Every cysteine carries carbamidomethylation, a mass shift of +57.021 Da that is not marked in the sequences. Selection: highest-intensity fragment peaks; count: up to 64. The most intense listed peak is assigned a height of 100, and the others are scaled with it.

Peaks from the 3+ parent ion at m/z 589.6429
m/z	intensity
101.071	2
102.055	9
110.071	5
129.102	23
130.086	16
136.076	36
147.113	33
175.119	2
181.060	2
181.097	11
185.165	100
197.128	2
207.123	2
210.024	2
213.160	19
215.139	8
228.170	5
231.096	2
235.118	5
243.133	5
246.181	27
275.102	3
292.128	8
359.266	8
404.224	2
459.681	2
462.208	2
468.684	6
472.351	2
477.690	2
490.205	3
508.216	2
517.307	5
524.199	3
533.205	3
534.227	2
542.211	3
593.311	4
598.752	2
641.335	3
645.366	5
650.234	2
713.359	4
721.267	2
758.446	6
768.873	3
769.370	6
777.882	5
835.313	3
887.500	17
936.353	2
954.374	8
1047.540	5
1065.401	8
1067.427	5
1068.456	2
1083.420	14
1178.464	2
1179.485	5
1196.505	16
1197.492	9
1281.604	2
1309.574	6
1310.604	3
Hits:
- VIESGPHCANTEIIVK (confidence 99%)
Chemical formula: C76H127N21O25S
Calculated monoisotopic mass: 1765.9033 Da
Mass error: +2.0 ppm
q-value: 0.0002
Source protein: Interleukin-8 (CXCL8, P10145)
Species: Homo sapiens
Interpreted peaks:
102.055	imm. E
110.071	imm. H
129.102	y1-H2O
130.086	y1-NH3
147.113	y1
185.165	a2
207.123	internal PH-CO
213.160	b2
215.139	internal IE-CO
228.170	y2-H2O
231.096	internal TE
235.118	internal PH
243.133	internal IE
246.181	y2
359.266	y3
472.351	y4
641.335	y11 2+
713.359	y13 2+
768.873	y14-H2O 2+
769.370	y14-NH3 2+
777.882	y14 2+

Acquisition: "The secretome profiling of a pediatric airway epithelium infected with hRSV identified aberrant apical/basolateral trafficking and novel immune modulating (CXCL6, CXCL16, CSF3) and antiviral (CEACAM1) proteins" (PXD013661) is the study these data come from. The sample analysed here came from Homo sapiens. Sample conditions: material: well-differentiated pediatric bronchial epithelial cell culture secretome; time: 96 hours post-infection. The digesting enzyme was trypsin. The mass spectrometer used was Q Exactive, with HCD as the fragmentation method.